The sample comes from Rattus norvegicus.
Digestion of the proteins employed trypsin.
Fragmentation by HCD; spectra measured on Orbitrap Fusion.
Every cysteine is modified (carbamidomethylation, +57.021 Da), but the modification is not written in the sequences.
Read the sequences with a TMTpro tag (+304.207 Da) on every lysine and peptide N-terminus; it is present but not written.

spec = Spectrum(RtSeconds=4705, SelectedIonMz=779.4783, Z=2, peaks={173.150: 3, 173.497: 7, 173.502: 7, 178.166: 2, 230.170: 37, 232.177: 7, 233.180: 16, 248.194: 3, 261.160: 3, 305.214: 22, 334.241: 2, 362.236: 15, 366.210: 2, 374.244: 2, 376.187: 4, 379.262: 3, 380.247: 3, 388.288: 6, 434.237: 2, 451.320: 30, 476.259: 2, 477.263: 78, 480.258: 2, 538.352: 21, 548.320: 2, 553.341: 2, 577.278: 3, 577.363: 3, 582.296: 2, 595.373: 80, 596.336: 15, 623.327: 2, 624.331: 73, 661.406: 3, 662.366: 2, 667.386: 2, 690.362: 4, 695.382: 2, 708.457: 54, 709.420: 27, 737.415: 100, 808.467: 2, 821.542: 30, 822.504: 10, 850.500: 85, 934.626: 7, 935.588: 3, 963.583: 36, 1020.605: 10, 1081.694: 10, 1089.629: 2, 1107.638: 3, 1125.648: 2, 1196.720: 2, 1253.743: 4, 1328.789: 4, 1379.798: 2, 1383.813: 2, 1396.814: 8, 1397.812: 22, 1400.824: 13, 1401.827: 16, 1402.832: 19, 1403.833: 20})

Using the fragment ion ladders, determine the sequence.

The precursor ion (m/z 779.4783, charge 2+) has a neutral mass of 1556.942 Da.

y ladder (C-terminus first), start = water + proton (19.018):
y1 451.320: +432.302 = K(+304.21)
y2 538.352: +87.032 = S
y3 595.373: +57.021 = G
y4 708.457: +113.084 = L/I
y5 821.542: +113.085 = L/I
y6 934.626: +113.084 = L/I
y7 1081.694: +147.068 = F
y8 1196.720: +115.026 = D
Going from the last y ion to the whole peptide (MH+): 361.23 = G with the terminal +304.21

Reading the b ions from the N-terminus, with a proton (1.007) as the start:
b1 362.236: +361.229 = G with the terminal +304.21
b2 477.263: +115.027 = D
b3 624.331: +147.068 = F
b4 737.415: +113.084 = L/I
b5 850.500: +113.085 = L/I
b6 963.583: +113.083 = L/I
b7 1020.605: +57.022 = G
b8 1107.638: +87.033 = S
MH+ less water exceeds the last b ion by 432.30, corresponding to K(+304.21)

Assigned peptide GDFIIIGSK, theoretical mass 1556.942 Da. The steps do not tell L from I, so the letters chosen there are not shown by the ladders.

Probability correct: 0.99
Ion assignments: 261.160 = FI internal, 305.214 = cleaved tag, 334.241 = a1, 362.236 = b1, 374.244 = FII internal, 376.187 = DFI internal, 451.320 = y1, 477.263 = b2, 538.352 = y2, 577.363 = y3-H2O, 595.373 = y3, 596.336 = a3, 624.331 = b3, 708.457 = y4, 709.420 = a4, 737.415 = b4, 821.542 = y5, 822.504 = a5, 850.500 = b5, 934.626 = y6, 935.588 = a6, 963.583 = b6, 1020.605 = b7, 1081.694 = y7, 1089.629 = b8-H2O, 1107.638 = b8, 1196.720 = y8